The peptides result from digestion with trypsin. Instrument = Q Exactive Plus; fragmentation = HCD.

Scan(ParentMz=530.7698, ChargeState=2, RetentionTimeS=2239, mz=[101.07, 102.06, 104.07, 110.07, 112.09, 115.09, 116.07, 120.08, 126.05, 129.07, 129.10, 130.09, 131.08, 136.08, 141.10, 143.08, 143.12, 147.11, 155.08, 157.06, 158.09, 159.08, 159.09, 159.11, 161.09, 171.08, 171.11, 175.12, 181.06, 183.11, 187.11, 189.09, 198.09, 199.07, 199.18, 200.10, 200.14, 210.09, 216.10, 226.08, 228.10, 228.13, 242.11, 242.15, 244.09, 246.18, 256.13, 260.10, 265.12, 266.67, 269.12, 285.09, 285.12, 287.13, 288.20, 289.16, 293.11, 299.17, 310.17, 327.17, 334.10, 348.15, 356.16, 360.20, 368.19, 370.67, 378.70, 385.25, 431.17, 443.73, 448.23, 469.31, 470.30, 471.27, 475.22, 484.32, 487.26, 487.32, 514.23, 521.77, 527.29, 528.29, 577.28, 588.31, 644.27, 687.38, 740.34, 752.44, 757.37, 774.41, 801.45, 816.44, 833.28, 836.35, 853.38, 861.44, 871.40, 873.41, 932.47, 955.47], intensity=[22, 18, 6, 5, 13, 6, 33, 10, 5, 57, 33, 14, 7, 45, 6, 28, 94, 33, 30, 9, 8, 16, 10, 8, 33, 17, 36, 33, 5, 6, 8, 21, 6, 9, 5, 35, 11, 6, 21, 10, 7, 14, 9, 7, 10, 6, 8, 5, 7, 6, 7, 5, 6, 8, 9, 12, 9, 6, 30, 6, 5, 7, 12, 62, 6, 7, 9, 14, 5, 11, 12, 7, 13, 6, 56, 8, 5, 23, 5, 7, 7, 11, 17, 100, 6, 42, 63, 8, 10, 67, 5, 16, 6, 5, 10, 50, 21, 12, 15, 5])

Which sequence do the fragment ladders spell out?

From precursor m/z 530.7698 and charge 2+, the neutral mass comes to 1059.525 Da.

y series read C-terminus first; origin at water plus a proton (19.018):
y1 175.12: +156.10 = R
y? 289.16: +114.04 = tentatively N, or G + G
y? 360.20: +71.04 = A
y? 475.22: +115.02 = D
y? 588.31: +113.09 = L/I
y? 687.38: +99.07 = V
y? 774.41: +87.03 = S
y? 861.44: +87.03 = S
y? 932.47: +71.03 = A
Last y -> MH+ (whole peptide): 128.06 = a gap, perhaps Q, or A + G

b series, reading in from the N-terminus, initial value a proton (1.007):
b? 129.07: +128.06 = a gap, perhaps Q, or A + G
b? 200.10: +71.03 = A
b? 287.13: +87.03 = S

So far the sequence reads <128.06>ASSVLDA<114.04>R, with masses in place of the unread parts. Each L may be isoleucine.

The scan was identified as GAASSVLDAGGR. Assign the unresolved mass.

128.06 = GA (calculated 128.059)
114.04 = GG (calculated 114.043)
Whole peptide: calculated 1059.531 Da, measured 1059.525.

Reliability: probable, 90%
Annotation:
- 101.07: a(2)+
- 112.09: immonium R-NH3
- 129.07: b(2)+
- 158.09: y(1)-NH3+
- 175.12: y(1)+
- 200.10: b(3)+
- 244.09: internal DAG
- 269.12: b(4)-H2O+
- 287.13: b(4)+
- 289.16: y(3)+
- 356.16: b(5)-H2O+
- 360.20: y(4)+
- 378.70: y(8)-H2O++
- 475.22: y(5)+
- 521.77: precursor-H2O++
- 588.31: y(6)+
- 687.38: y(7)+
- 774.41: y(8)+
- 861.44: y(9)+
- 932.47: y(10)+